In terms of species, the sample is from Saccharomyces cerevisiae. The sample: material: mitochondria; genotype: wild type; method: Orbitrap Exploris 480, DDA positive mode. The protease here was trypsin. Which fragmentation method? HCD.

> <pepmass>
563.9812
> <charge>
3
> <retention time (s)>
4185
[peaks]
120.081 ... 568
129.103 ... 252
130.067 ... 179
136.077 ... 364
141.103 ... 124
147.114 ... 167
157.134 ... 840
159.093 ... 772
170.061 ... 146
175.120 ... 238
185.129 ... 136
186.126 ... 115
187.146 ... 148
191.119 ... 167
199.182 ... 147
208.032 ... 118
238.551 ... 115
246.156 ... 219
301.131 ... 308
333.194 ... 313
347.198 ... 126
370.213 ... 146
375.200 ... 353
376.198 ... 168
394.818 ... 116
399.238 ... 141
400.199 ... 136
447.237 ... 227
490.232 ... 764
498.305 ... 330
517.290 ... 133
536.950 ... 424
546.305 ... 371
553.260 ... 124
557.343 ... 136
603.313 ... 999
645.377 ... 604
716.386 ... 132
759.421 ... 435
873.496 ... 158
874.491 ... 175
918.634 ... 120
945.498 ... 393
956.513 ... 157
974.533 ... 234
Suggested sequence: KGNVVFLDTILDEAR - confident
PTMs: none; Molecular formula: C75H124N20O24; Theoretical neutral mass: 1688.9097 Da; Precursor mass error: +7.1 ppm; Intensity explained: 42%; From protein: Arginine--tRNA ligase, mitochondrial (MSR1, P38714); Location: 448-462; Measured neutral mass: 1688.922 Da; Order not fixed by the main ion series: K1-G2, N3-V4, L7-D8
Fragment ions:
| m/z | ion |
|---|---|
| 175.120 | y1 |
| 246.156 | y2 |
| 375.200 | y3 |
| 490.232 | y4 |
| 603.313 | y5 |
| 716.386 | y6 |
| 186.126 | b2 |
| 399.238 | b4 |
| 498.305 | b5 |
| 645.377 | b6 |
| 873.496 | b8 |
| 974.533 | b9 |
| 191.119 | b4-H2O++ |
| 956.513 | b9-H2O |
| 370.213 | GNVV internal |
| 120.081 | Imm-F |